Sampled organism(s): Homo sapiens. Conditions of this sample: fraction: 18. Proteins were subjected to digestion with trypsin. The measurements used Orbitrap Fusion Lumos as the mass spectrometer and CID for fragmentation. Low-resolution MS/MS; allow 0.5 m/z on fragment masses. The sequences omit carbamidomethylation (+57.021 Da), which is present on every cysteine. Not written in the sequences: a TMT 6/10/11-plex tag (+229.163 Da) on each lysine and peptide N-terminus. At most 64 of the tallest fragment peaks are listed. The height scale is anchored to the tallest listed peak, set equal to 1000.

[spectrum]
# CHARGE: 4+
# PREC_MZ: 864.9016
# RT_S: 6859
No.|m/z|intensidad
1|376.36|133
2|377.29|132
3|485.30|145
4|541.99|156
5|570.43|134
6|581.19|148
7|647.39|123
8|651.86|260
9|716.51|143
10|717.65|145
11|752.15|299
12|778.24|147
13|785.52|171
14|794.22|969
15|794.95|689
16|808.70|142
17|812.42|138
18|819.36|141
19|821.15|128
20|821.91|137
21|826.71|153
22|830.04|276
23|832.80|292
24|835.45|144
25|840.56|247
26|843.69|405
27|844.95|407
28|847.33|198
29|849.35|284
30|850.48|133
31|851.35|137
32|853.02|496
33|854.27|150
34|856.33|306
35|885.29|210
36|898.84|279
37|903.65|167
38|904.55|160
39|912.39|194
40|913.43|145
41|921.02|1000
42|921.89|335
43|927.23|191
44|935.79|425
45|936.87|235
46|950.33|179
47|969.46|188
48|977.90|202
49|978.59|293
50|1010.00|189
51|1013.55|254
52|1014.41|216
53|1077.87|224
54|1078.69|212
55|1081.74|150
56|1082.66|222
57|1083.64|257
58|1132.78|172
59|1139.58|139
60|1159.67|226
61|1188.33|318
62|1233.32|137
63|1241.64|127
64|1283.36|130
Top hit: FPPLGGGGGIGYEANPGVPPATM(+15.99)SGSMMGSDM(+15.99)R, probability 45%; alternatively FPPLGGGGGIGYEANPGVPPATMSGSMM(+15.99)GSDM(+15.99)R, probability 10%; alternatively FPPLGGGGGIGYEANPGVPPATMSGSM(+15.99)MGSDM(+15.99)R, probability 10%; alternatively FPPLGGGGGIGYEANPGVPPATM(+15.99)SGSMM(+15.99)GSDMR, probability 10%
The site of the modification is ambiguous.
Precursor neutral mass: 3455.577 Da
Matched peaks (best match):
| m/z | ion |
|---|---|
| 581.19 | y5 |
| 794.22 | y15²⁺ |
| 843.69 | y16²⁺ |
| 921.02 | y18²⁺ |
| 977.90 | y19²⁺ |
| 1013.55 | y20²⁺ |
| 1077.87 | y21²⁺ |
| 1159.67 | y22²⁺ |
| 1188.33 | y23²⁺ |
| 1082.66 | b10 |
| 1139.58 | b11 |
| 935.79 | b18²⁺ |